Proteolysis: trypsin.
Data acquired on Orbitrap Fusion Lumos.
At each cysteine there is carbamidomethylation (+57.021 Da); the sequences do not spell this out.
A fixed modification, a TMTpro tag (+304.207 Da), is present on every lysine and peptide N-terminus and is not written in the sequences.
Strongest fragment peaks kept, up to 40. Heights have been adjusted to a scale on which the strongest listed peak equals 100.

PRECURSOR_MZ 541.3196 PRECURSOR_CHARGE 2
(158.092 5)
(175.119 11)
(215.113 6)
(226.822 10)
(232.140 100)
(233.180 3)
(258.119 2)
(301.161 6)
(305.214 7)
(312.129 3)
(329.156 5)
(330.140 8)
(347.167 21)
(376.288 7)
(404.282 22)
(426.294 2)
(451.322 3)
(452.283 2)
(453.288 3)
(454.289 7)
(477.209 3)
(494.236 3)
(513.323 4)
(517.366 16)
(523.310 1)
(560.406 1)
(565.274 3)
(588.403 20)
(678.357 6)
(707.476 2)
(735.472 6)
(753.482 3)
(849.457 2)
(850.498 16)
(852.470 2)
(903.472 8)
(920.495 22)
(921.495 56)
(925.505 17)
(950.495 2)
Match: VIAFN(+0.98)GR
Chance of being right: 99%
Mods: deamidation on N5 | Chemical formula: C43[13C]7H81N11[15N]2O13 | Error: -0.5 ppm | Explained intensity: 63% | Bonds covered: 6 of 6 | Residues the ladder does not order: none
Marked peaks:
158.092  y1-NH3
175.119  y1
215.113  y2-NH3
232.140  y2
305.214  tag ion
329.156  y3-H2O
330.140  y3-NH3
347.167  y3
376.288  a1
404.282  b1
477.209  y4-NH3
494.236  y4
517.366  b2
560.406  a3
565.274  y5
588.403  b3
678.357  y6
707.476  a4
735.472  b4
850.498  b5